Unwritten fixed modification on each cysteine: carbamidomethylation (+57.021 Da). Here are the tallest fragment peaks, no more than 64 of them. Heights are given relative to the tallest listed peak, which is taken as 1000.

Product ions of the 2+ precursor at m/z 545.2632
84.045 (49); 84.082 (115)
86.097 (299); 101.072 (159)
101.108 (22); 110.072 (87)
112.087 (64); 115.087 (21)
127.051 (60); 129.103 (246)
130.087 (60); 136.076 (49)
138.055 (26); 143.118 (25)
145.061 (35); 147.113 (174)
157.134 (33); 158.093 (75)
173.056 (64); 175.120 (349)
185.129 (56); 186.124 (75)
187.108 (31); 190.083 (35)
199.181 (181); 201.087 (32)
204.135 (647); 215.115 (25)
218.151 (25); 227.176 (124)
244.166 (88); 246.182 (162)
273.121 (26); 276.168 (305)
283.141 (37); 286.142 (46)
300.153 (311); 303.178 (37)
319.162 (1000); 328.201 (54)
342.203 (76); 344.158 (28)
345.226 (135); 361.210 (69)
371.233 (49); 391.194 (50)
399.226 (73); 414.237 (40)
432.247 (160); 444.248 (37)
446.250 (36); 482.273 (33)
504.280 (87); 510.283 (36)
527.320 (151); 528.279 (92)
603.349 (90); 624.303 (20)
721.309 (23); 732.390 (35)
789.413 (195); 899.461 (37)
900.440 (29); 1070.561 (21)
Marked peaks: 84.045 (imm E-H2O), 86.097 (imm L/I), 101.072 (imm Q), 112.087 (imm R-NH3), 145.061 (a2), 158.093 (y1-NH3), 173.056 (b2), 175.120 (y1), 273.121 (a3), 276.168 (y2), 286.142 (int GEV), 342.203 (int EVI), 391.194 (y3), 399.226 (int GEVI), 504.280 (y4), 603.349 (y5), 732.390 (y6), 789.413 (y7), 899.461 (y8-H2O), 900.440 (y8-NH3)
Ranking:
1) GDQGEVIDTR (0.99)
Chemical formula: C43H72N14O19
Calculated monoisotopic mass: 1088.5098 Da
Error: +1.9 ppm
Share of listed intensity explained: 31%
From protein: NADH-quinone oxidoreductase subunit C (nuoC1, A0ABY3Z4Q6)
Protein's organism: Streptomyces rimosus
Measured neutral mass: 1088.512 Da
Order not shown by the fragments: G1-D2

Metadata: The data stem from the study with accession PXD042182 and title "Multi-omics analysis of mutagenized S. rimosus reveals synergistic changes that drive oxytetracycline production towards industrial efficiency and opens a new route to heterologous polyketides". Taxon: Streptomyces rimosus subsp. rimosus. Experimental condition: material: cells. Protein cleavage by trypsin. Instrument used: Q Exactive HF. Multiply charged fragments may be listed at their singly charged m/z, since the data were charge-deconvoluted.